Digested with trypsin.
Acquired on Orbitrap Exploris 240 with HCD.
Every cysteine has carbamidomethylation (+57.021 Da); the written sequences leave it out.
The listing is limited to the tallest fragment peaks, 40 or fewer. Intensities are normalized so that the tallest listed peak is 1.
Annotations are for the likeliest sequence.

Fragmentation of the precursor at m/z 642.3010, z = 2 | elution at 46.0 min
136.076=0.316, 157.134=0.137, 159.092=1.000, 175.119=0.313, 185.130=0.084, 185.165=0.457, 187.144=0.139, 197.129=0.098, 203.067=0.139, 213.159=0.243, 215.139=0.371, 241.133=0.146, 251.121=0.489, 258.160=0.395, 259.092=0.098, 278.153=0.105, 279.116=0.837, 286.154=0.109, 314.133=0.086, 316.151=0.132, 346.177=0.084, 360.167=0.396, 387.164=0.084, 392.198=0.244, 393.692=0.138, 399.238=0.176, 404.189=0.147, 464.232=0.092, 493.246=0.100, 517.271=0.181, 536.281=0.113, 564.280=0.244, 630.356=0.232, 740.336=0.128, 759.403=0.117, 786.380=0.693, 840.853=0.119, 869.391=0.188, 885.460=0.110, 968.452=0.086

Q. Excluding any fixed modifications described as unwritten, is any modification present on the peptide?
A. No, there is none to report.

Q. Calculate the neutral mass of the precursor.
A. 1282.587 Da; that is (m/z − 1.00728) times 2.

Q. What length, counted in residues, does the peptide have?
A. The peptide is 10 residues long.

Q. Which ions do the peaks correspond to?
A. 278.153 y(2)+ +MK; 464.232 y(3)+ +W; 740.336 y(5)+ +EF; 869.391 y(6)+ +E; 968.452 y(7)+ +V; 203.067 b(2)+ +SD; 316.151 b(3)+ +L; 159.092 W immonium

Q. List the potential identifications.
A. {"SDLVEEFWMK": "99%"}

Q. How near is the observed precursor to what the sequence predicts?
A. By calculation the m/z is 642.3025, which means an error of -2.3 ppm.